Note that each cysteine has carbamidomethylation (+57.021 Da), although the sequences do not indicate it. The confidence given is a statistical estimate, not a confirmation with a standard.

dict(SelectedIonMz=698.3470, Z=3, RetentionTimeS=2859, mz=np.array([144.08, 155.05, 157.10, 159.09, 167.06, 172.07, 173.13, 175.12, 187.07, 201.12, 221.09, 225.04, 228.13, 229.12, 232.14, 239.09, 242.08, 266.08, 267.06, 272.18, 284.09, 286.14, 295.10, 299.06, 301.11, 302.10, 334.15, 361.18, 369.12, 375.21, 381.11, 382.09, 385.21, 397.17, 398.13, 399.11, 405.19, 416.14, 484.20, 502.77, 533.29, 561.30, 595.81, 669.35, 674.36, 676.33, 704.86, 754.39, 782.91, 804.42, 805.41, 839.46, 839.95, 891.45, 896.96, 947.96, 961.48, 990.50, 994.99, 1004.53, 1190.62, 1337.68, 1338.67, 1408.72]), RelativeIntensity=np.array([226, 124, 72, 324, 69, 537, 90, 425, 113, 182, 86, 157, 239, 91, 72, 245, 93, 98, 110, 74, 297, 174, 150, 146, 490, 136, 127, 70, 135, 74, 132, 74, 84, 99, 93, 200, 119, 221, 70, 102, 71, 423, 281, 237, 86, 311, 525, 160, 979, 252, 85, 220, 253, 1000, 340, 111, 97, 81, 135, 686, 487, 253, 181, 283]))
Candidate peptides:
- NGEDLGVAFWISKDSLADR (very high)
PTMs: none; Formula: C92H141N25O31; Precursor mass error: -1.6 ppm; Share of listed intensity explained: 79%; Bonds covered: 15 of 18; Protein match: Heterogeneous nuclear ribonucleoprotein U-like protein 2 (HNRNPUL2, Q1KMD3); Species: Homo sapiens
Identified fragments: a2+ (144.08), b2-NH3+ (155.05), internal GV (157.10), imm W (159.09), b2+ (172.07), internal IS-CO (173.13), y1+ (175.12), internal GE (187.07), internal IS (201.12), internal GVA (228.13), internal DL (229.12), b3-NH3+ (284.09), internal DLG (286.14), b3+ (301.11), internal GED (302.10), internal FW (334.15), y3+ (361.18), internal DLGV (385.21), b4-H2O+ (398.13), b4-NH3+ (399.11), internal AFW (405.19), b4+ (416.14), y9++ (502.77), y5+ (561.30), y10++ (595.81), y11++ (669.35), y6+ (676.33), y12++ (704.86), y13++ (754.39), y14++ (782.91), y7+ (804.42), y15++ (839.46), y8+ (891.45), y16++ (896.96), y17++ (961.48), y9+ (1004.53), y10+ (1190.62), y11+ (1337.68), y12+ (1408.72)

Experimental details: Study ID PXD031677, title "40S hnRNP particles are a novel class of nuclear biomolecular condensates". Organism: Homo sapiens. Proteins were cut into peptides with trypsin.